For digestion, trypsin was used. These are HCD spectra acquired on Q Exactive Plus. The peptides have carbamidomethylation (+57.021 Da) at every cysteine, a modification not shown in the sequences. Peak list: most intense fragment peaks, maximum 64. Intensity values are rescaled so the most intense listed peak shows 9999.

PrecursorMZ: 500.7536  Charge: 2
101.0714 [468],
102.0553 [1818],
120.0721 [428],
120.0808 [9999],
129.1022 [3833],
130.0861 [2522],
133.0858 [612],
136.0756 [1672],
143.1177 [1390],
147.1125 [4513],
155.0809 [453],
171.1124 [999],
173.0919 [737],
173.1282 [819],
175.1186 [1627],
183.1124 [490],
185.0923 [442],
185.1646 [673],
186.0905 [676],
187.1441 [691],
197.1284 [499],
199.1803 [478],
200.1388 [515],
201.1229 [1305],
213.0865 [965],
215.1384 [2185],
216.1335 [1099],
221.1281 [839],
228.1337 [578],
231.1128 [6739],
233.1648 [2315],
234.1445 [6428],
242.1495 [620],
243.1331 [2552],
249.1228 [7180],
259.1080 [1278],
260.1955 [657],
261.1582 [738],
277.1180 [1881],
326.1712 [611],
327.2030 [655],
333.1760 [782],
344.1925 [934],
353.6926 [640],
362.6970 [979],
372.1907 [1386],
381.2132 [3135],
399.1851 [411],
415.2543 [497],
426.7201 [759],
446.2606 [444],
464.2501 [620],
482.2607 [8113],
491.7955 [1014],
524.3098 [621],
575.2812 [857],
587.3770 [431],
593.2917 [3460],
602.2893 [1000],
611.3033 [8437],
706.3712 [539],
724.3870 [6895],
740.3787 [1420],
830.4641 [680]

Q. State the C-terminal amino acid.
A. K, lysine.

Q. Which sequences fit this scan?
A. EFLETFSK (firm)

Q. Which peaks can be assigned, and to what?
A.
a1	102.0553
Imm-F	120.0808
y1-H2O	129.1022
y1-NH3	130.0861
y1	147.1125
internal LE-CO	215.1384
y2-H2O	216.1335
internal FL-CO	233.1648
y2	234.1445
internal LE	243.1331
a2	249.1228
b2-H2O	259.1080
internal FL	261.1582
b2	277.1180
y6-H2O(2+)	353.6926
y6(2+)	362.6970
b3-H2O	372.1907
y3	381.2132
y4-H2O	464.2501
y4	482.2607
y5-H2O	593.2917
y5	611.3033
y6-H2O	706.3712
y6	724.3870

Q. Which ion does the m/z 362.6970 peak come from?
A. m/z 362.6970 is assigned as y6(2+), that is, the last 6 residues (LETFSK), charge 2+.

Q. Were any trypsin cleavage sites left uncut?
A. None were missed.